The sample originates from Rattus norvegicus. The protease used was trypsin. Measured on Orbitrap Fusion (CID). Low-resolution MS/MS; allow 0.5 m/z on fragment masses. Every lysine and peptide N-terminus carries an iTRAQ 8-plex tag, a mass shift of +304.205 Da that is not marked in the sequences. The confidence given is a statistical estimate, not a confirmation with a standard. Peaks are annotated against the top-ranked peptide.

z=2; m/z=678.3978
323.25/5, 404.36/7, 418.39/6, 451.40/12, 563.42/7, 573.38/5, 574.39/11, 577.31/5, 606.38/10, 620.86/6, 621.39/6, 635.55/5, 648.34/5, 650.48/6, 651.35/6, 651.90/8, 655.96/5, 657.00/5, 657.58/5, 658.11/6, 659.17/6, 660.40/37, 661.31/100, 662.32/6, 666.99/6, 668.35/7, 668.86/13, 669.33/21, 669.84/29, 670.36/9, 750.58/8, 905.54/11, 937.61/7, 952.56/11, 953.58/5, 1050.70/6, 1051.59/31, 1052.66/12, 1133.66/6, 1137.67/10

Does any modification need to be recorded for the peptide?
No, none to report.

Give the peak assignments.
- 404.36: b1
- 451.40: y1
- 606.38: b3
- 621.39: y3
- 669.33: p-H2O^2
- 750.58: y4
- 905.54: b6
- 952.56: y6
- 953.58: y6 M+1

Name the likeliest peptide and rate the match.
VSDEAVK
Posterior probability: 85%

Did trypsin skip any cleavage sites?
No missed sites.